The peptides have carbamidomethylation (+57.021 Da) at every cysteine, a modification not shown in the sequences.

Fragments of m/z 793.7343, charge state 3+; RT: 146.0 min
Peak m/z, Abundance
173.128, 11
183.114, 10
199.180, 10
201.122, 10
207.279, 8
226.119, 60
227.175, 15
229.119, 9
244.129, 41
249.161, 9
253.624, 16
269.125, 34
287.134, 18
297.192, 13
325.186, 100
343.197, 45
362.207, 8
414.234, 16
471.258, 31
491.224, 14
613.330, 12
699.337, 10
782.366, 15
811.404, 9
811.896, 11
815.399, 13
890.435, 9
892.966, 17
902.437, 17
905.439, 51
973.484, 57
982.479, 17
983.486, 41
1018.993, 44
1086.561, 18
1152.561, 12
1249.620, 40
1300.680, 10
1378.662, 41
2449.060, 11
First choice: [+43.0058]-ISVAGVTSGSVEYLASAMHEVTK
Confidence: 90%
Modified residues: carbamylation on the N-terminus
Calculated mass: 2378.1788 Da
Mass error: +1.0 ppm
Share of listed intensity explained: 73%
Cleavages seen: 13 of 22
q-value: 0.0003
From protein: Aspartate aminotransferase (NEMVEDRAFT_v1g86861, A7RMR5)
Residues: 383-405
Organism: Nematostella vectensis
Residues the ladder does not order: I1-S2, T7-S8, G9-V11, A17-M18, H19-K23
Labelled peaks:
- 173.128: internal-VT-CO
- 183.114: internal-VT-H2O
- 201.122: internal-VT
- 226.119: b2-H2O
- 229.119: internal-VE
- 244.129: b2
- 325.186: b3-H2O
- 343.197: b3
- 414.234: b4
- 471.258: b5
- 613.330: y5
- 811.404: y15 2+
- 815.399: y7
- 902.437: y8
- 905.439: y17 2+
- 973.484: y9
- 983.486: y19 2+
- 1018.993: y20 2+
- 1086.561: y10
- 1249.620: y11
- 1378.662: y12

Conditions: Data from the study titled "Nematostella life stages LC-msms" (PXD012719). In terms of species, the sample is from Nematostella vectensis. Peptides were generated by digestion with trypsin. For these measurements the instrument was Q Exactive and fragmentation was done by HCD.